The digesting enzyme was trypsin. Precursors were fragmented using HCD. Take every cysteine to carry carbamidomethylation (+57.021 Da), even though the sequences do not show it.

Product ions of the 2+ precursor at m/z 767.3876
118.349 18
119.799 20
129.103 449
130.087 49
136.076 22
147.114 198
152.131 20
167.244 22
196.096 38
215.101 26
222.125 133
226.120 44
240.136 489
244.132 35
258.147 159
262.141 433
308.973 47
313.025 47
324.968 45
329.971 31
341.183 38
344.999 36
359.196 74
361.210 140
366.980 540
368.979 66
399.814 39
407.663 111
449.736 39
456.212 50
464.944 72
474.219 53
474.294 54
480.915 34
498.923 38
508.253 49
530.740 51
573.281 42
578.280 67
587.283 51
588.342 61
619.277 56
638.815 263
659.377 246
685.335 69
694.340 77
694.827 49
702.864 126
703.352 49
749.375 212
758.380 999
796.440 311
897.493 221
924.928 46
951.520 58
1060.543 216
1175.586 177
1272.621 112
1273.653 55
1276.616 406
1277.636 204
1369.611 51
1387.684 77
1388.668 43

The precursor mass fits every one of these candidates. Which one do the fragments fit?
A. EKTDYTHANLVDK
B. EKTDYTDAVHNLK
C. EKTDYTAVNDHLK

Answer A: EKTDYTHANLVDK.

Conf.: 0.99
Marked peaks:
129.103,y1-H2O+
130.087,y1-NH3+
136.076,imm(Y)
147.114,y1+
240.136,b2-H2O+
244.132,y2-H2O+
258.147,b2+
262.141,y2+
341.183,b3-H2O+
359.196,b3+
361.210,y3+
456.212,b4-H2O+
474.219,b4+
474.294,y4+
530.740,b9++
578.280,b10-H2O++
587.283,b10++
588.342,y5+
619.277,b5-H2O+
638.815,y11++
659.377,y6+
685.335,b12-H2O++
694.340,b12++
702.864,y12++
758.380,parent-H2O++
796.440,y7+
897.493,y8+
1060.543,y9+
1175.586,y10+
1272.621,b11+
1276.616,y11+
1387.684,y12-NH3+